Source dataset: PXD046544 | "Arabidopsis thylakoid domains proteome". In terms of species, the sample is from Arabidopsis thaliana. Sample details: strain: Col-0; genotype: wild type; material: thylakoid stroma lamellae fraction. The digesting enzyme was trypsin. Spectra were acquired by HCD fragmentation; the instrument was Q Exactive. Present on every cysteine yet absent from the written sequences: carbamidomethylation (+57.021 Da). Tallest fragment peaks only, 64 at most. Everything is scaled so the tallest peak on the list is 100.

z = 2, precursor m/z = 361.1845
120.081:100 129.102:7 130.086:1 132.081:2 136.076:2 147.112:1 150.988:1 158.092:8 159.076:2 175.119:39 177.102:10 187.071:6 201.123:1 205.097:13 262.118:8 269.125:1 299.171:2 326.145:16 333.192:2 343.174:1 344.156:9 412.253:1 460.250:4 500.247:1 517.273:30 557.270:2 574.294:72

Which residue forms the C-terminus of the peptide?
The residue is arginine (R).

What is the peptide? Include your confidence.
FGGVGER (probable, 95%)

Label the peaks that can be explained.
m/z 120.08: imm F
m/z 158.09: y1-NH3
m/z 159.08: GE-CO internal
m/z 175.12: y1
m/z 177.10: a2
m/z 187.07: GE internal
m/z 205.10: b2
m/z 262.12: b3
m/z 343.17: b4-H2O
m/z 344.16: y3-NH3
m/z 460.25: y4
m/z 500.25: y5-NH3
m/z 517.27: y5
m/z 557.27: y6-NH3
m/z 574.29: y6

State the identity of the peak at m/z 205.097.
Peak m/z 205.097 -> b2: the first 2 residues (FG), charge 1+.

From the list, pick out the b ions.
b2 and b3.